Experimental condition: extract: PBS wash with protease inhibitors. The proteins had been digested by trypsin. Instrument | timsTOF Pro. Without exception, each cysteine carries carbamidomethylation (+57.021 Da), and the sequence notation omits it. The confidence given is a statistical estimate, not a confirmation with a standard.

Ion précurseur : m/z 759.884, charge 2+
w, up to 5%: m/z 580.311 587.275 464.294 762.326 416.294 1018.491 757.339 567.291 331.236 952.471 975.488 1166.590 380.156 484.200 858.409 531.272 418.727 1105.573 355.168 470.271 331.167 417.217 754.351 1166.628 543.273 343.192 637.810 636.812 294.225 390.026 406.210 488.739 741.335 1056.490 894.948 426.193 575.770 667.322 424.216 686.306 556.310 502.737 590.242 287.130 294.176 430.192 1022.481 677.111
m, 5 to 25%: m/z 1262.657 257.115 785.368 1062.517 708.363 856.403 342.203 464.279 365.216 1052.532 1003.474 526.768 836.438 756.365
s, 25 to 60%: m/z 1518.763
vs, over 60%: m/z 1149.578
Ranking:
* [Formyl]-EVIPTDKEDVAFK	highly likely
Chemical formula: C68H107N15O24; Monoisotopic mass: 1517.7613 Da; Share of listed intensity explained: 57%; Neutral mass: 1517.753 Da
What each peak is:
y2	294.176
y3	365.216
y4	464.294
y6	708.363
y7	836.438
y7++	418.727
y9	1052.532
y9++	526.768
y10	1149.578
y11	1262.657
b2	257.115
b7++	406.210
a3	342.203
prec	1518.763